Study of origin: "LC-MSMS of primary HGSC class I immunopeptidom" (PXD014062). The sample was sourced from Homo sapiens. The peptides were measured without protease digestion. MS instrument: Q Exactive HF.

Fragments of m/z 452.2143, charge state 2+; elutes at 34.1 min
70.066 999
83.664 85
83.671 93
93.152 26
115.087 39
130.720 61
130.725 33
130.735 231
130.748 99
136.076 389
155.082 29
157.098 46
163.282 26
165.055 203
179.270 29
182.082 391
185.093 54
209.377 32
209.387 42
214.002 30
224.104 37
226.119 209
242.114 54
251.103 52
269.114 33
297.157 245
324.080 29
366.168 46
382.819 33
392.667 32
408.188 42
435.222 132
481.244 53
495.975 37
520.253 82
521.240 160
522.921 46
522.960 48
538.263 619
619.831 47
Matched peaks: 70.066 immonium P; 136.076 immonium Y; 155.082 int. GP; 157.098 int. PS-CO; 182.082 y(1); 185.093 int. PS; 224.104 int. PSG-H2O; 226.119 b(2); 242.114 int. PSG; 251.103 y(2)-H2O; 269.114 y(2); 297.157 b(3); 366.168 y(3); 481.244 b(5); 520.253 b(6)-H2O; 521.240 b(6)-NH3; 538.263 b(6)
Leading candidate: PQAPSGPSY
Match confidence: 98%
Alternatives: -
Modifications: none; Formula: C40H58N10O14; Theoretical neutral mass: 902.4134 Da; Precursor mass error: +0.7 ppm; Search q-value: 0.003; Protein: Transcription factor E2F8 (E2F8, A0AVK6); Position in protein: 513-521; Species: Homo sapiens